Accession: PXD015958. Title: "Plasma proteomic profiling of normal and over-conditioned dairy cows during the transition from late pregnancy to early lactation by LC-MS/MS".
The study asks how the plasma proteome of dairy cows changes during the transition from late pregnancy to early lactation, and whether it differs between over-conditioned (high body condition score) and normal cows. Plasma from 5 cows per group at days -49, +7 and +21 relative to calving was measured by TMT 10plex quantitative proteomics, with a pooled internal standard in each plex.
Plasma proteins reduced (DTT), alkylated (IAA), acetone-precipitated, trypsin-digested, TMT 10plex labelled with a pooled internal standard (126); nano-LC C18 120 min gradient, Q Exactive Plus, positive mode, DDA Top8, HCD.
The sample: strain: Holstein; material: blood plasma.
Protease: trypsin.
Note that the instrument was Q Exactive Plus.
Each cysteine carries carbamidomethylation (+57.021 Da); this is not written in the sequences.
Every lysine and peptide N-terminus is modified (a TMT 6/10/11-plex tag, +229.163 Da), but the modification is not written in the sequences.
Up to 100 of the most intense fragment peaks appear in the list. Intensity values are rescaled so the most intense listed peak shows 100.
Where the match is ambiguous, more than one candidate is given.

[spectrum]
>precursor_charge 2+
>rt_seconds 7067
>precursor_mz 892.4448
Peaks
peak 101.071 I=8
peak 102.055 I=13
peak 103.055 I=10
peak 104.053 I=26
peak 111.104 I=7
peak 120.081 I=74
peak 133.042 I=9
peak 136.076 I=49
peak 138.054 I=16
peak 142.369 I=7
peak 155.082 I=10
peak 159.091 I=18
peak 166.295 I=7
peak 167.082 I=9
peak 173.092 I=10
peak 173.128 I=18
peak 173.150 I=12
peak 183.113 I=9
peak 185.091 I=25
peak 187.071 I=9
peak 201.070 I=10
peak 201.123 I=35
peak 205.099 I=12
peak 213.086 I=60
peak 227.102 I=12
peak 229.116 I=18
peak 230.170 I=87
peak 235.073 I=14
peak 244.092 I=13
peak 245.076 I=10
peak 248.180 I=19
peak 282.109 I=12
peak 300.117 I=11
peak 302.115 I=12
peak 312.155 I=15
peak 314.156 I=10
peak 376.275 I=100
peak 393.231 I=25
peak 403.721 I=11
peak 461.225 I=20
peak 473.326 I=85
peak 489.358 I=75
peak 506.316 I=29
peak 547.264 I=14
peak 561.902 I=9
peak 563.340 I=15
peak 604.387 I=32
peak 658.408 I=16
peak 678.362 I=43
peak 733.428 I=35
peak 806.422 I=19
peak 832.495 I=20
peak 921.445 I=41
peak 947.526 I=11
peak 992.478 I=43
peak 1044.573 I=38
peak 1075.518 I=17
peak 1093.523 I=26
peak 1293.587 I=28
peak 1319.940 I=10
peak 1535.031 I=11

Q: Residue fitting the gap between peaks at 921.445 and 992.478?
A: Gap of 71.033 observed, consistent with residue mass 71.037 for alanine (A).

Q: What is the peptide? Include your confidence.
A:
#1 YLGDQDATMSILDI [good]

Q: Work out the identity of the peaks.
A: 393.231 -> b1; 506.316 -> b2; 563.340 -> b3; 678.362 -> b4; 806.422 -> b5; 921.445 -> b6; 992.478 -> b7; 1093.523 -> b8; 229.116 -> y2-H2O; 1075.518 -> b8-H2O; 1293.587 -> b10-H2O; 101.071 -> immonium Q; 104.053 -> immonium M; 136.076 -> immonium Y; 230.170 -> cleaved tag

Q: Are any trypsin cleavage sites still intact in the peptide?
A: No site was missed.

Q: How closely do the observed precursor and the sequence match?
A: Theory gives m/z 892.4529; the error is then -9.1 ppm.

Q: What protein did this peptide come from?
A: Complement C3 (C3, Q2UVX4), residues 1391 to 1404.